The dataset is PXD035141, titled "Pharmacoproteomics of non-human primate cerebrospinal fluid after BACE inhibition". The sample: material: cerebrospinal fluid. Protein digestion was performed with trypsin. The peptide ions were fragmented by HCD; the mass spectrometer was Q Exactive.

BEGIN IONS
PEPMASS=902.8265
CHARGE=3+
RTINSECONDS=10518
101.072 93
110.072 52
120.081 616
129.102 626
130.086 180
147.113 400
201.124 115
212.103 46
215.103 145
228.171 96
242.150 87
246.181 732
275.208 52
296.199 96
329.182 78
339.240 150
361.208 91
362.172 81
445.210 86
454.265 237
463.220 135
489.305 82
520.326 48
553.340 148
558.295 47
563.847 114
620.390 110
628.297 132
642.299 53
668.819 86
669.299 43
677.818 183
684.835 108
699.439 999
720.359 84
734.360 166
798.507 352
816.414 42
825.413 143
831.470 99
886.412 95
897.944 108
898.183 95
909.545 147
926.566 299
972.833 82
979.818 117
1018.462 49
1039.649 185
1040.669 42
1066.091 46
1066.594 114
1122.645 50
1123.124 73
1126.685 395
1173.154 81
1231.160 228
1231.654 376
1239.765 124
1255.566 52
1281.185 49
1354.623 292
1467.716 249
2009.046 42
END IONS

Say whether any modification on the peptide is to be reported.
None to report.

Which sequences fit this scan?
VDFTLSSDRDFALLSLQVPLKDVK
Posterior probability: 0.99

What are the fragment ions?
{"147.113": "y1 +K", "246.181": "y2 +V", "361.208": "y3 +D", "489.305": "y4 +K", "699.439": "y6 +PL", "798.507": "y7 +V", "926.566": "y8 +Q", "1039.649": "y9 +L", "520.326": "y9++", "1126.685": "y10 +S", "563.847": "y10++", "1239.765": "y11 +L", "620.390": "y11++", "1066.091": "y19++", "1122.645": "y20++ +L", "1173.154": "y21++ +T", "831.470": "y22+++ +F", "215.103": "b2 +VD", "362.172": "b3 +F", "463.220": "b4 +T", "642.299": "b11++", "1354.623": "b12 +A", "677.818": "b12++", "1467.716": "b13 +L", "734.360": "b13++", "1231.160": "b22++", "129.102": "y1-H2O", "130.086": "y1-NH3", "228.171": "y2-H2O", "909.545": "y8-NH3", "445.210": "b4-H2O", "558.295": "b5-H2O", "668.819": "b12-H2O++", "669.299": "b12-NH3++", "825.413": "b15-H2O++", "201.124": "LS internal", "242.150": "LQ internal", "329.182": "SLQ internal", "339.240": "PLK internal", "454.265": "PLKD internal", "101.072": "Q immonium", "120.081": "F immonium", "1066.594": "y19++ isotope", "1231.654": "b22++ isotope"}